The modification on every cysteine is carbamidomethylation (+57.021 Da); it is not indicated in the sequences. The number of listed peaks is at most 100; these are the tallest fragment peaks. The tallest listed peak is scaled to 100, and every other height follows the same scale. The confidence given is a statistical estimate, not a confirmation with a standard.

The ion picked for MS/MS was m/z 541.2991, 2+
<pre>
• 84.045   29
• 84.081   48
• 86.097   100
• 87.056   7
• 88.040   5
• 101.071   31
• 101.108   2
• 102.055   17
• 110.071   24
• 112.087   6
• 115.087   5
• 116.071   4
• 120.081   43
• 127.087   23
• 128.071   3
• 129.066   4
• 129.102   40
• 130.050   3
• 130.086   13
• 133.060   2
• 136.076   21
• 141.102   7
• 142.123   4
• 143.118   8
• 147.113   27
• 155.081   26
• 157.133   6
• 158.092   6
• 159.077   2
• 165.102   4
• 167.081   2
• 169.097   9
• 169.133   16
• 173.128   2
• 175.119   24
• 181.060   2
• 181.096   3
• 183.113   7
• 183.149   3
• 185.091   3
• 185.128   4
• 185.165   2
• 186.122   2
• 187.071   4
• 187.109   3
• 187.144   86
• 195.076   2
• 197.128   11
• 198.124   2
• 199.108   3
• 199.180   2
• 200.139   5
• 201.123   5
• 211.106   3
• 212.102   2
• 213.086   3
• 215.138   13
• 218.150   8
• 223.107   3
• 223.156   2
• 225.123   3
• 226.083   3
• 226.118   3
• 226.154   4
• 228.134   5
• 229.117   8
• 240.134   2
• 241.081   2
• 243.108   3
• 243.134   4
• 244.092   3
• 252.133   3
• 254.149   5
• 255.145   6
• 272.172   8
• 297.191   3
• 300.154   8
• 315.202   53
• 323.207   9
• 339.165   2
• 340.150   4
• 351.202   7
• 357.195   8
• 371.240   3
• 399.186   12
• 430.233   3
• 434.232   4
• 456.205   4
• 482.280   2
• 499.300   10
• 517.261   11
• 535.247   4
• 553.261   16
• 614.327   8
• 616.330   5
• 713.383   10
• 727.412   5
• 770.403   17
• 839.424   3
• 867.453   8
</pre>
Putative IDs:
* TLPGPVSDPAK - 0.99
Modifications: none; Molecular formula: C48H80N12O16; Bonds covered: 9 of 10; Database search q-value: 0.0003
Fragment assignments: 84.081 Imm-K-NH3 | 86.097 Imm-L/I | 88.040 Imm-D | 101.108 Imm-K | 129.102 y1-H2O | 130.086 y1-NH3 | 147.113 y1 | 187.144 a2 | 197.128 b2-H2O | 200.139 y2-H2O | 201.123 y2-NH3 | 215.138 b2 | 218.150 y2 | 252.133 int PGP | 254.149 int GPV | 297.191 y3-H2O | 300.154 y6-NH3++ | 315.202 y3 | 351.202 b4-H2O | 357.195 y7++ | 399.186 int PVSD | 430.233 y4 | 434.232 y9++ | 517.261 y5 | 553.261 int PGPVSD | 616.330 y6 | 713.383 y7 | 770.403 y8 | 867.453 y9

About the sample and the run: Protease used: trypsin. Fragmentation | HCD.